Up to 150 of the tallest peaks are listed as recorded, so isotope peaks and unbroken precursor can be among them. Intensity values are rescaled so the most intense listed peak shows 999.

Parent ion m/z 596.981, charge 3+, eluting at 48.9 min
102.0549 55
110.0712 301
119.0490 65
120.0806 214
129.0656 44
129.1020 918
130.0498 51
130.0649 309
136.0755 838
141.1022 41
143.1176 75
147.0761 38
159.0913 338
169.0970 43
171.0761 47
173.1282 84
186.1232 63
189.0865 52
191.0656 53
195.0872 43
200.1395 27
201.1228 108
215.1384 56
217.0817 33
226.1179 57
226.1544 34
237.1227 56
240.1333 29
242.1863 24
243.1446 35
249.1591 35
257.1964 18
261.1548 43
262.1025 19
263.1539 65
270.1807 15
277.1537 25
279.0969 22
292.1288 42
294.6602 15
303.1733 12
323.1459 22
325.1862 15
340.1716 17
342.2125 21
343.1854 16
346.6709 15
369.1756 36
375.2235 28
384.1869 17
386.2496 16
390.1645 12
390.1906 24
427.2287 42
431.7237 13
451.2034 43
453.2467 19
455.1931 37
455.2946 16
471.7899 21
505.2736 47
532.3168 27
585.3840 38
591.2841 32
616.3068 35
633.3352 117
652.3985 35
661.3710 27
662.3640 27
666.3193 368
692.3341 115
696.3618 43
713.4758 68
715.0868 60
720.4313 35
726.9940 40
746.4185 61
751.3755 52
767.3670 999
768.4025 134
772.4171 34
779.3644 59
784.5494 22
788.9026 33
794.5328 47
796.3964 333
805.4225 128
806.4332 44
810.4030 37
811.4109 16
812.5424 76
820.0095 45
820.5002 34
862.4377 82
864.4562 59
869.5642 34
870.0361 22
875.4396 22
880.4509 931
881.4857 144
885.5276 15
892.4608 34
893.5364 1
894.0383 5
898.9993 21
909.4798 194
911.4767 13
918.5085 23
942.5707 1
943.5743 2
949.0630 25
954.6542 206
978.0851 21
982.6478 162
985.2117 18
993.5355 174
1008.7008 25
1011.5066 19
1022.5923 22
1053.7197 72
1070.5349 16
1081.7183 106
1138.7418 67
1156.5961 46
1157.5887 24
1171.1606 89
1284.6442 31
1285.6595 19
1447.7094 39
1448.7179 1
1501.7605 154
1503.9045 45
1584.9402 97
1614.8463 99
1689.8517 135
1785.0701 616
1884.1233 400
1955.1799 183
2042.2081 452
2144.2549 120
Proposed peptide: VNKYQYLLTGRVYDG (0.99)
Modified residues: none
Calculated mass: 1787.9206 Da
Matched intensity: 38%
Bond coverage: 9 of 14
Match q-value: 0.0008
Neutral mass: 1787.921 Da
Annotated peaks: imm Y = 136.0755, a2 = 186.1232, y2 = 191.0656, b3-NH3 = 325.1862, b3 = 342.2125, y7(2+) = 384.1869, b6-NH3(2+) = 390.1906, y8-H2O(2+) = 431.7237, int(YQY) = 455.1931, b4 = 505.2736, y5-H2O = 591.2841, b5-NH3 = 616.3068, b5 = 633.3352, y6 = 666.3193, y7 = 767.3670, a6 = 768.4025, b6-NH3 = 779.3644, b6 = 796.3964, y8-H2O = 862.4377, y8 = 880.4509, a7 = 881.4857, b7-NH3 = 892.4608, b7 = 909.4798, y9 = 993.5355, y10 = 1156.5961, y11 = 1284.6442, y12 = 1447.7094, y12+i = 1448.7179, y14 = 1689.8517

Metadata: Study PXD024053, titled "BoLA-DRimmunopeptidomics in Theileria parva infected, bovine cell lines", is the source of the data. The sample derives from Bos taurus. No digest: the peptides were measured without adding a protease.